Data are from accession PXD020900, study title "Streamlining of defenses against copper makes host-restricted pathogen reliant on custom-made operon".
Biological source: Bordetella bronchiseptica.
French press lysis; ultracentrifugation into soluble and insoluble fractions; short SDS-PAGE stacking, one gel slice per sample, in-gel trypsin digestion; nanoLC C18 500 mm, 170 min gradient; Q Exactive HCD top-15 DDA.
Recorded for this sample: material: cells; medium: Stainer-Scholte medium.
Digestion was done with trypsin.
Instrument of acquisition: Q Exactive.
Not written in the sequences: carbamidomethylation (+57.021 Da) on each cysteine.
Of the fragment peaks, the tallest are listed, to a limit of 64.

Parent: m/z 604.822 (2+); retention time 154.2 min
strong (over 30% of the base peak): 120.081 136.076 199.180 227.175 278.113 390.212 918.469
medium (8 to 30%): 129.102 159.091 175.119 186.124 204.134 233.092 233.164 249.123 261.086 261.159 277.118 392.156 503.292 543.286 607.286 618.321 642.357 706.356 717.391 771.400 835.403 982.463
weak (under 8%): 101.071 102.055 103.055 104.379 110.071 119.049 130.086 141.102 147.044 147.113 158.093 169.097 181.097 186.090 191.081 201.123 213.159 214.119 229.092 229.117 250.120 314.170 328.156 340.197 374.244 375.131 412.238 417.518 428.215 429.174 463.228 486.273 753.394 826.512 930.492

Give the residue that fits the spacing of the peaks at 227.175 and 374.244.
The spacing of 147.069 matches phenylalanine (F), whose residue mass is 147.068.

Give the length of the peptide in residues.
Peptide length = 10 residues.

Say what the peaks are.
mz,ion
175.119,y1 +R
607.286,y5
706.356,y6 +V
835.403,y7 +E
982.463,y8 +F
227.175,b2 +IL
374.244,b3 +F
503.292,b4 +E
158.093,y1-NH3
543.286,y5-CH4SO
642.357,y6-CH4SO
771.400,y7-CH4SO
918.469,y8-CH4SO
199.180,a2
102.055,imm(E)
120.081,imm(F)

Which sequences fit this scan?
{"ILFEVGEM[+15.9949]VR": 0.99}
Probable second peptide in the scan: YNNVVDIWGK, 2+, precursor 604.31. Ions: y1 147.113, y2 204.134, b2 278.113, y3 390.212, b3 392.156, y5 618.321, y6 717.391